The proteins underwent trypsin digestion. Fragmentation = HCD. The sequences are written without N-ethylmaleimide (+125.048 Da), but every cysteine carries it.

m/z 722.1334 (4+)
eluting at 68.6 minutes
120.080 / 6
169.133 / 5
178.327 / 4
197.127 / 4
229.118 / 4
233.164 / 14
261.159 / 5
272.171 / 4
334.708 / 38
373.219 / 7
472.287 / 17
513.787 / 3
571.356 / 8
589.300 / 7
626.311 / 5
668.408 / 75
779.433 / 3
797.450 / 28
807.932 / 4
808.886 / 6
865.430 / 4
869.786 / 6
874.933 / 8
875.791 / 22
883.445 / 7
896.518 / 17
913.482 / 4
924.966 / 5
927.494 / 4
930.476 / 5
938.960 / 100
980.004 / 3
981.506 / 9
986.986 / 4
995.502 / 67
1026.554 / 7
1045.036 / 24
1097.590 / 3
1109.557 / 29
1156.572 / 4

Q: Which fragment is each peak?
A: {"120.08": "immonium F", "169.13": "PV-CO internal", "197.13": "PV internal", "229.12": "VE internal", "233.16": "a(2)", "261.16": "b(2)", "272.17": "y(2)", "334.71": "y(6)++", "373.22": "y(3)", "472.29": "y(4)", "513.79": "b(9)++", "571.36": "y(5)", "626.31": "b(17)+++", "668.41": "y(6)", "779.43": "y(7)-H2O", "797.45": "y(7)", "807.93": "y(14)++", "874.93": "b(16)++", "875.79": "y(24)+++", "896.52": "y(8)", "913.48": "y(25)+++", "927.49": "b(8)", "930.48": "y(17)++", "938.96": "b(17)++", "986.99": "b(18)-NH3++", "995.50": "b(18)++", "1026.55": "b(9)", "1045.04": "b(19)++", "1097.59": "b(10)", "1109.56": "b(20)++"}

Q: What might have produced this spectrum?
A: FIESIHSLVASSPHDQQIVEPVVTPR
Conf.: 0.99
Alternatives: none